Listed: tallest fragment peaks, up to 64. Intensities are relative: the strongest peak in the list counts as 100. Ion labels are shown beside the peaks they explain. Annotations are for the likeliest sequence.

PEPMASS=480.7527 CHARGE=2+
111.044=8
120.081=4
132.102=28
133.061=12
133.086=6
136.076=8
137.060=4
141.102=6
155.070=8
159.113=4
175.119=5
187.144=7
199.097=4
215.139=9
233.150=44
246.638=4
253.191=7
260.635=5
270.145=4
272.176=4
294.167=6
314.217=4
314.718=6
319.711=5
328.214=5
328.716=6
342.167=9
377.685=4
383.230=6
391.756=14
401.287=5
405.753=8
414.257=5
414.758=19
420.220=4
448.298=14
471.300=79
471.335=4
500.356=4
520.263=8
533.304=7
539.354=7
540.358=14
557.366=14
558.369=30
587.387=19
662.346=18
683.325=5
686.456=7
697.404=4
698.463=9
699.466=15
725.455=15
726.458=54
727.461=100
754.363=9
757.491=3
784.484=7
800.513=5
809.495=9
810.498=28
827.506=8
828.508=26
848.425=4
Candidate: no reliable match
Neutral mass: 959.491 Da

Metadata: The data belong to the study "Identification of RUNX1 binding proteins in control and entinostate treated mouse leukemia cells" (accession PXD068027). The sample was prepared from Mus musculus. The study asks which proteins bind the transcription factor RUNX1 in mouse leukemia cells and whether the interactions depend on HDAC1. Mouse CM+ (Cbfb-MYH11) leukemia cells were treated with the HDAC inhibitor entinostat or DMSO for 24 h, and nuclear lysates were immunoprecipitated with anti-RUNX1 antibody for label-free proteomics (four control and five treated replicates). The sample: strain: CM+ leukemia cells (Cbfb+/56M, Mx1-Cre+), mixed C57BL/6;129S background; material: leukemia cells, nuclear lysate; health: acute myeloid leukemia; treatment: vehicle (DMSO); time: 24 h; extract: anti-RUNX1 immunoprecipitation. The peptides come from proteins digested with trypsin. Which instrument and fragmentation? Orbitrap Fusion Lumos and HCD.